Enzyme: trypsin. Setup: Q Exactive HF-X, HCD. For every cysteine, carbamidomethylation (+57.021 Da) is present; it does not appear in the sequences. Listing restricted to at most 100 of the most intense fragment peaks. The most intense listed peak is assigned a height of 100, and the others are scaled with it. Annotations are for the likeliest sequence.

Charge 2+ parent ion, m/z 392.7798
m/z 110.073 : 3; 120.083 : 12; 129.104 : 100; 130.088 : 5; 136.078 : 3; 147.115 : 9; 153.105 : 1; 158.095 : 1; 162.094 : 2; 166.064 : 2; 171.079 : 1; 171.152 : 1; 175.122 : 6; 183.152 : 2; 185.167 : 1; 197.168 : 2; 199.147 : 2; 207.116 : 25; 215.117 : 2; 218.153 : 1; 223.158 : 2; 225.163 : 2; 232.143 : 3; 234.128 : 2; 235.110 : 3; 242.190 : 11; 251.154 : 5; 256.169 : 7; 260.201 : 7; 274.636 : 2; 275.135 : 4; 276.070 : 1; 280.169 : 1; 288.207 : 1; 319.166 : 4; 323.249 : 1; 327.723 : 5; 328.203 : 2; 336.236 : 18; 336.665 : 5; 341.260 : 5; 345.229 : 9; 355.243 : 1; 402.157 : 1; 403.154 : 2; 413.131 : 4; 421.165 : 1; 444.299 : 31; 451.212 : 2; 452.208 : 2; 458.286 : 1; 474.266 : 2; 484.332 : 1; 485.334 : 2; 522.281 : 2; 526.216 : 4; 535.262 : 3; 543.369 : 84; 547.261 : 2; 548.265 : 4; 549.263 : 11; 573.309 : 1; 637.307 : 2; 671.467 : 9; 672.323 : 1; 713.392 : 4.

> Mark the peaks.
175.12,y1
232.14,y2
345.23,y3
444.30,y4
543.37,y5
671.47,y6
336.24,y6 2+
242.19,b2
341.26,b3
158.10,y1-NH3
215.12,y2-NH3
328.20,y3-NH3
327.72,y6-NH3 2+
225.16,b2-NH3
323.25,b3-H2O
171.15,VV-CO internal
199.15,VV internal

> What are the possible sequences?
IKVVIGR (0.99)

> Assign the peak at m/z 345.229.
m/z 345.229: y3, the last 3 residues (IGR), charge 1+.

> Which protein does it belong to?
Polyribonucleotide nucleotidyltransferase (pnp, A0A7Z8CYB3, Carnobacterium divergens), residues 569 to 575; number of other genes with the same peptide: 1.